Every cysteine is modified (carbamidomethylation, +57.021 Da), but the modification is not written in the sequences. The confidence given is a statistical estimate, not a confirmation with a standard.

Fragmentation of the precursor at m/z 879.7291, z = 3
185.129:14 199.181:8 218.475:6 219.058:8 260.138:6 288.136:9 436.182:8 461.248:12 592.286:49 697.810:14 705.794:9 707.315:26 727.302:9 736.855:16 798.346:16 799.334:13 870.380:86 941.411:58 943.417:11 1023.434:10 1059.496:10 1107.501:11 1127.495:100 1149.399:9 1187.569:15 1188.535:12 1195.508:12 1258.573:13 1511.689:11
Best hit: WTPDHTTGEGIDTVWAYDMSAQR
Certainty: probable
Modifications: none; Chemical formula: C115H165N31O39S; Monoisotopic mass: 2636.1602 Da; Explained intensity: 62%; Cleavages seen: 7 of 22; From protein: ATP synthase subunit C lysine N-methyltransferase (Atpsckmt, Q9D1Z3); Residues: 188-210; Taxon: Mus musculus
Peak labels:
260.138 → a2
288.136 → b2
461.248 → y4
592.286 → y5
707.315 → y6
870.380 → y7
941.411 → y8
1023.434 → b18++
1127.495 → y9

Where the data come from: Sample from Mus musculus. The sample: strain: RENCA; tumor type: renal cancer; extract: membrane-enriched fraction. Peptides were produced with trypsin as the protease. MS instrument: Q Exactive | fragmentation: HCD.